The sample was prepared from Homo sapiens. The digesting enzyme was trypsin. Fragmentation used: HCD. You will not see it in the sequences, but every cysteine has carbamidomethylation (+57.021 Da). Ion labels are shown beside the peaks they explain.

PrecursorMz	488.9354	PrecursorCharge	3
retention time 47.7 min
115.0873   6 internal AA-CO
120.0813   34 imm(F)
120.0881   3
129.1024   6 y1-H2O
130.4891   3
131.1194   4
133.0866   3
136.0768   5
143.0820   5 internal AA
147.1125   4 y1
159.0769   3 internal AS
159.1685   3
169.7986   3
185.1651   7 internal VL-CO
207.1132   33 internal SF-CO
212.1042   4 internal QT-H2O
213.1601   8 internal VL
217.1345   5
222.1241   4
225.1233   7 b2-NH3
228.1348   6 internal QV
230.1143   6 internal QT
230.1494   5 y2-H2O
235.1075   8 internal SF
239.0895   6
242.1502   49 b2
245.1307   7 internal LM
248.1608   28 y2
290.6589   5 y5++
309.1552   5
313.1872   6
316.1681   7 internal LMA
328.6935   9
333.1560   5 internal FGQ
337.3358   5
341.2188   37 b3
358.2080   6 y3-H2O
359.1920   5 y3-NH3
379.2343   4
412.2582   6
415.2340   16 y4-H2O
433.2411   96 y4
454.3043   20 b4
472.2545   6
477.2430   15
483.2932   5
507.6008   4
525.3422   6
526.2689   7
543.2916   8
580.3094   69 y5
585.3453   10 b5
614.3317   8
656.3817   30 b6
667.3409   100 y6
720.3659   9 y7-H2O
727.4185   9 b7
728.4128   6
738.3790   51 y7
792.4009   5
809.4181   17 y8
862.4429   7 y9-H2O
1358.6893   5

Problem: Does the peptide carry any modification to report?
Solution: No, there is none to report.

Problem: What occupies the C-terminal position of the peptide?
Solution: The residue is lysine (K).

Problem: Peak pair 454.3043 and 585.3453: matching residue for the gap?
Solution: Between the peaks lies a gap of 131.0410, matching methionine (M), for which the residue mass is 131.0405.

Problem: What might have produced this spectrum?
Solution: IQVLMAAASFGQTK [high, 99%]

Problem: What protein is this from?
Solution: Platelet-activating factor acetylhydrolase (PLA2G7, Q13093), residues 42 to 55.